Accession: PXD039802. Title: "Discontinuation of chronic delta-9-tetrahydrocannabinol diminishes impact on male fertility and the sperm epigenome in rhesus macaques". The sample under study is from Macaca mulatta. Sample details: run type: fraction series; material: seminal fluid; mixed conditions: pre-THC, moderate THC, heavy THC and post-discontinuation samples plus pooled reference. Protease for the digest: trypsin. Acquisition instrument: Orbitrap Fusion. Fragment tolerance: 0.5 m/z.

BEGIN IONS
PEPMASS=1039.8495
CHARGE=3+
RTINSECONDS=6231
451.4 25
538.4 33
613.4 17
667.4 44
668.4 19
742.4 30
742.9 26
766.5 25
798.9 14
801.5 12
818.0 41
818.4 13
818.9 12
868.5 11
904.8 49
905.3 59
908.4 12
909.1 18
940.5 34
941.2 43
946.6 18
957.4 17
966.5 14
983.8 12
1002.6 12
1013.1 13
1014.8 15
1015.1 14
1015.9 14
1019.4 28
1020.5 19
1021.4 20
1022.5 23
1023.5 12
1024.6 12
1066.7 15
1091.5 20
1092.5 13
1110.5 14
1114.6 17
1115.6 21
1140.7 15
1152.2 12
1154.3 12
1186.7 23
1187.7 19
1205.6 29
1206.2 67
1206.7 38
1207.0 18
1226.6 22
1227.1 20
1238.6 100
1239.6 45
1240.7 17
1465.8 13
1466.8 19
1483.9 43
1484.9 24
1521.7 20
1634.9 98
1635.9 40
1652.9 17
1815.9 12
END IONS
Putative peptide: (tmtpro)-AEVENDEM(ox)PADLPSLAADYVESK(tmtpro) - strong
Molecular formula: C122[13C]14H215N27[15N]4O49S
Monoisotopic mass: 3116.5357 Da
Precursor mass error: -2.9 ppm
Matched intensity: 48%
Bond coverage: 10 of 22
Measured neutral mass: 3116.527 Da
Termini: one end was not made by the enzyme
Peak assignments: 451.4 (y1), 538.4 (y2), 667.4 (y3), 668.4 (y3 13C), 742.4 (y11 2+), 766.5 (y4), 798.9 (y12 2+), 818.0 (b12 2+), 940.5 (y15 2+), 966.5 (b15 2+), 1091.5 (b7), 1092.5 (b7 13C), 1115.6 (y7), 1186.7 (y8), 1187.7 (y8 13C), 1238.6 (b8), 1239.6 (b8 13C), 1465.8 (y11-H2O), 1466.8 (y11-NH3), 1483.9 (y11), 1484.9 (y11 13C), 1521.7 (b11), 1634.9 (b12), 1635.9 (b12 13C)